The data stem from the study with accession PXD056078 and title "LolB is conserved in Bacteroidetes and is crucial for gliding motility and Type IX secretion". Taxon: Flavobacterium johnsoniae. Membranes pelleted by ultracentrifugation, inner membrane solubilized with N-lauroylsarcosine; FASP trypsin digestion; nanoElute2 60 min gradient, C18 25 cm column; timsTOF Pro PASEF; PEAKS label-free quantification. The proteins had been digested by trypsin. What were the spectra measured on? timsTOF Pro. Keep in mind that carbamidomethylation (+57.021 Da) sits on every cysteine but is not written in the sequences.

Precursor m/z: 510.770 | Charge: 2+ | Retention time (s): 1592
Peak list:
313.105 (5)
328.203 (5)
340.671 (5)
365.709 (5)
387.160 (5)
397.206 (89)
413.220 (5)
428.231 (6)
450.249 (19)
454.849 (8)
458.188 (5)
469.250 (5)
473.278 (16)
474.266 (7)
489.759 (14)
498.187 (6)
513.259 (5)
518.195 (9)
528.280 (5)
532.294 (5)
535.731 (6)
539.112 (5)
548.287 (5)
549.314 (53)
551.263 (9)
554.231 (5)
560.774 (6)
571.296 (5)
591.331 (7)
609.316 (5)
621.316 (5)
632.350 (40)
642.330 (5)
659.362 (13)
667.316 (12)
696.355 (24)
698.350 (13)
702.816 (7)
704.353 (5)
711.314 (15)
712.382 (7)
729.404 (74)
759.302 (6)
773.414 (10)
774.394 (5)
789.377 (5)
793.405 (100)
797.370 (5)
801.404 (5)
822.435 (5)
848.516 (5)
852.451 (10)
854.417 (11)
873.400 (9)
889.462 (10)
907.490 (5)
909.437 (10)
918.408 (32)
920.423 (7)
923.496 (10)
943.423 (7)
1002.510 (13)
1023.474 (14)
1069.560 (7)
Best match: LNPM[Oxidation]VQFR (0.98)
Mods: oxidation on M4 | Calculated mass: 1019.5222 Da | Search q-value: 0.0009 | Precursor neutral mass: 1019.525 Da
Fragment annotation:
- 450.249: y3
- 549.314: y4
- 696.355: y5
- 793.405: y6
- 397.206: y6++
- 571.296: b5
- 532.294: y4-NH3
- 632.350: y5-CH4SO
- 729.404: y6-CH4SO